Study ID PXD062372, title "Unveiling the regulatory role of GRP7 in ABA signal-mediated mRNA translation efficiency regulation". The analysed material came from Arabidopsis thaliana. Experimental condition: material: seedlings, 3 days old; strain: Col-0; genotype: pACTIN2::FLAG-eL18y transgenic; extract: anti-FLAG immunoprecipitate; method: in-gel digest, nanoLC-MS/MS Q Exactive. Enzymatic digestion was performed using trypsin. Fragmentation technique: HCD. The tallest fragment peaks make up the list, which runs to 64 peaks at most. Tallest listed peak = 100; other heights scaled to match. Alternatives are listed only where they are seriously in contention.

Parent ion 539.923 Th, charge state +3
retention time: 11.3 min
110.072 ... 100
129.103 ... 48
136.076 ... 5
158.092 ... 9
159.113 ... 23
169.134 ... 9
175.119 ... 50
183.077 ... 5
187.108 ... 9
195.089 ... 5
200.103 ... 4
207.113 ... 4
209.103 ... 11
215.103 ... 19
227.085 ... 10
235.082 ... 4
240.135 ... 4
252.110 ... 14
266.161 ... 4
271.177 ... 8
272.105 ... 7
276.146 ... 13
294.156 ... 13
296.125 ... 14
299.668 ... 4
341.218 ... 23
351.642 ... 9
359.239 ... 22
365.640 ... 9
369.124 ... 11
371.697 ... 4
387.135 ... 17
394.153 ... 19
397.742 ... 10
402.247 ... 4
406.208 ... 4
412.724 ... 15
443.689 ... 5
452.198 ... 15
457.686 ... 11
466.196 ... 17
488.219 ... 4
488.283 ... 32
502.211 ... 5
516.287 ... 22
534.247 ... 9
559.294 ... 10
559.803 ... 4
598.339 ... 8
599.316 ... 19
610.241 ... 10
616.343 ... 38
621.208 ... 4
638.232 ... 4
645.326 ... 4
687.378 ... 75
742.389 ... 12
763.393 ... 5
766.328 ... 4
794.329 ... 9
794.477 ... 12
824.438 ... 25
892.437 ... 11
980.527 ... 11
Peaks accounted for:
110.072  imm H
687.378  y(6)
175.119  y(1)
616.343  y(5)
488.283  y(4)
824.438  y(7)
359.239  y(3)
599.316  y(5)-17
387.135  b(3)-17
466.196  b(8)^2
412.724  y(7)^2
294.156  int. HGV
980.527  y(9)
457.686  b(8)-17^2
209.103  int. HA
610.241  a(5)
559.294  y(10)^2
794.329  b(7)
534.247  parent-17^3
158.092  y(1)-17
271.177  y(2)-17
272.105  b(2)-17
195.089  int. HG
766.328  a(7)
299.668  y(5)-18^2
621.208  b(5)-17
638.232  b(5)
200.103  int. AQ
235.082  int. N[Ammonia-loss]H
Candidate sequences:
  C[Carbamidomethyl]KDN[Ammonia-loss]HGVHAQEALR (prob. 45%)
  none of these (prob. 55%)
Measured neutral mass: 1616.747 Da